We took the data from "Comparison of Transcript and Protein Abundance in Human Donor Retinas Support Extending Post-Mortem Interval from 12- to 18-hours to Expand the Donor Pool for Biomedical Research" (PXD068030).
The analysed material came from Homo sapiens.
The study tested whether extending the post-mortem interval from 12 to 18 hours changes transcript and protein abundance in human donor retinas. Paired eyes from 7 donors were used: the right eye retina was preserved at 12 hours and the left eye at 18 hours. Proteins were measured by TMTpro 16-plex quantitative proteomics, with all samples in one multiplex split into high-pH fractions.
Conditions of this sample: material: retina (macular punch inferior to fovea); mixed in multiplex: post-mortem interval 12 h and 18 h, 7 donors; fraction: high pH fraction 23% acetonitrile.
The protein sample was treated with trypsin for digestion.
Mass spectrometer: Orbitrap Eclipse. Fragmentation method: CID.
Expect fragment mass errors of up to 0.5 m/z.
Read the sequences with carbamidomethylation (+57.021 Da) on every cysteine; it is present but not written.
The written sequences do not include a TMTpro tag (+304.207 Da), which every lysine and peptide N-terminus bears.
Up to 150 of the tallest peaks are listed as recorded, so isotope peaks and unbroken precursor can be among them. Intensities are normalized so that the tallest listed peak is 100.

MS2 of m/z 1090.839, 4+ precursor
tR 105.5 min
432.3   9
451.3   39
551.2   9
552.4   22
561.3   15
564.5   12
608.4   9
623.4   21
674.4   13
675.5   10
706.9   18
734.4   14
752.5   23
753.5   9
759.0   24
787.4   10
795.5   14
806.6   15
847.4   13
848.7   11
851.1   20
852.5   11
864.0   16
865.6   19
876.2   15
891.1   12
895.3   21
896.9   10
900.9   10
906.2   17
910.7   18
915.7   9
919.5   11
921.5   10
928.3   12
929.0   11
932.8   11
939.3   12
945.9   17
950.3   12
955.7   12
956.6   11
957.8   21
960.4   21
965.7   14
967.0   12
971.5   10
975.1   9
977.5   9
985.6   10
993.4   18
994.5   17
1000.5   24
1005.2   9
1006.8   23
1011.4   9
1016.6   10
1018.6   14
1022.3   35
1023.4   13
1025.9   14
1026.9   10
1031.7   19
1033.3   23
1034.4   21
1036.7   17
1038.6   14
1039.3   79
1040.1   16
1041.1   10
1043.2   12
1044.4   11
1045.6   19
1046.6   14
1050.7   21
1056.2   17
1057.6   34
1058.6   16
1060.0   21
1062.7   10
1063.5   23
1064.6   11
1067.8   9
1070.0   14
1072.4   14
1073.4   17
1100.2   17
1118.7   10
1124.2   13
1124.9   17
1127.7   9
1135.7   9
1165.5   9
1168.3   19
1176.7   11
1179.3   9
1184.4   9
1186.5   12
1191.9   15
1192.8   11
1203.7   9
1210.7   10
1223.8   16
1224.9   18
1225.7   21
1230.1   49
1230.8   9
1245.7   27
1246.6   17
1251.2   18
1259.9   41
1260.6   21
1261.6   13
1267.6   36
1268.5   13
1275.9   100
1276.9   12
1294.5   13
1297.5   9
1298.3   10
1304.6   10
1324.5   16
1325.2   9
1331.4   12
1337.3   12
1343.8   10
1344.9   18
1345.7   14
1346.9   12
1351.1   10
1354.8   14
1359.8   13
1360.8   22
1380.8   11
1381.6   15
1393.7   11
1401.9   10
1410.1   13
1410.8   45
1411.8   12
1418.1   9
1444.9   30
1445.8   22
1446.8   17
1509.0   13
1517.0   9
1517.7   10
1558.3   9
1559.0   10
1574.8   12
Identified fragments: y3 +EQR (432.3) | y4 +E (561.3) | y5 +L (674.4) | y6 +I (787.4) | y8 +EE (1045.6) | y10 +SI (1245.7) | y18++ (1057.6) | y23++ (1517.0) | b18++ (1275.9) | b19++ +P (1324.5) | b20++ +L (1380.8) | b21++ +Q (1444.9) | b22++ +Q (1509.0) | y8 M+1 (1046.6) | y10 M+1 (1246.6)
Candidate peptides:
1) GENVVLLGEIDLEKESDTPLQQVSIEEILEEQR (90%)
Chemical formula: C177[13C]14H317N43[15N]4O67 | Theoretical neutral mass: 4359.3194 Da | Order taken from the database: G1-I10, D11-E15, S16-T18, S24-I25, E31-R33